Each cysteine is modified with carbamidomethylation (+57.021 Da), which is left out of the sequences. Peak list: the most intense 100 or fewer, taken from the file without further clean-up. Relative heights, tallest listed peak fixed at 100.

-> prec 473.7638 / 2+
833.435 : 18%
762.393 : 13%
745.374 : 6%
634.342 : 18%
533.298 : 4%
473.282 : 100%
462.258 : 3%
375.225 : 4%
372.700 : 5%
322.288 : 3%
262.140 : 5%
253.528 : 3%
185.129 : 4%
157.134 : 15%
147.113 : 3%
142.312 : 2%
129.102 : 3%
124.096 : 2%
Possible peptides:
  LAQTASIDK	0.99
PTMs: none | Chemical formula: C40H71N11O15 | Explained intensity: 48%
Fragment annotation: 833.435 -> y8, 634.342 -> y6, 157.134 -> a2, 762.393 -> y7, 745.374 -> y7-NH3, 262.140 -> y2, 372.700 -> y7-H2O++, 375.225 -> y3, 533.298 -> y5, 185.129 -> b2, 462.258 -> y4, 147.113 -> y1, 129.102 -> y1-H2O

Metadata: The study's record names Spodoptera frugiperda and Trichoplusia ni. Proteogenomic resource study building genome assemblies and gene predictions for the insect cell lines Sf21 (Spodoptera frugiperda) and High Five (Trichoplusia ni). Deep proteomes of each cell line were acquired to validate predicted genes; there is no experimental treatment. The sample: strain: High Five; material: cells; extract: tryptic peptides, high pH reversed-phase prefractionated; method: MaxQuant Andromeda peak list, HCD FTMS. Protein cleavage by trypsin. Peaks come from MaxQuant's processed lists, in which most multiply charged fragments are given as 1+.